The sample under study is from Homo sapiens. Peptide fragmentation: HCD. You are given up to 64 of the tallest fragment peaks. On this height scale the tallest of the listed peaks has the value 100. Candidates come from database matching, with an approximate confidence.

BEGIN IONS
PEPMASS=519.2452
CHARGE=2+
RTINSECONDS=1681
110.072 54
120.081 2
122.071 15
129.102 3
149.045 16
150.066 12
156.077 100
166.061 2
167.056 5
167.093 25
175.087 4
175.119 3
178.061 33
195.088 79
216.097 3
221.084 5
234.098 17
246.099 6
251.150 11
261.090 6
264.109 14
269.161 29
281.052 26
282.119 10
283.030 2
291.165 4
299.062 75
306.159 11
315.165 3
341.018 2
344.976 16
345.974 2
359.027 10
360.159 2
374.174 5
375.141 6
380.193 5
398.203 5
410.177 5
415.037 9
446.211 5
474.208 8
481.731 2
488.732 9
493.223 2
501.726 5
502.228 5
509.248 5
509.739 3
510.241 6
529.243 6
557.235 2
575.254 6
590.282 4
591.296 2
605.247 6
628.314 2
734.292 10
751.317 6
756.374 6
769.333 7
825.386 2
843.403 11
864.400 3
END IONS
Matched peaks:
| m/z | ion |
|---|---|
| 156.077 | y1 |
| 195.088 | b2 |
| 110.072 | immonium H |
| 269.161 | y2 |
| 167.093 | a2 |
| 264.109 | b3-H2O |
| 843.403 | y8 |
| 251.150 | y2-H2O |
| 282.119 | b3 |
| 769.333 | b8 |
| 756.374 | y7 |
| 510.241 | prec-H2O^2 |
| 261.090 | int(ME) |
| 751.317 | b8-H2O |
| 529.243 | y4 |
| 509.248 | b6 |
| 398.203 | y3 |
| 410.177 | b5 |
| 380.193 | y3-H2O |
| 374.174 | int(MEL) |
| 216.097 | int(SGA) |
| 315.165 | int(SGAV) |
| 864.400 | b9-H2O |
| 628.314 | y5 |
| 825.386 | y8-H2O |
| 481.731 | y9-H2O^2 |
| 360.159 | int(VME) |
Proposed peptide: GHSGAVMELH (almost certain)
Theoretical neutral mass: 1036.4760 Da | Backbone bonds with an ion: 7 of 9 | Protein: U5 small nuclear ribonucleoprotein 40 kDa protein (SNRNP40, Q96DI7) | Location: 107-116 | Protein's organism: Homo sapiens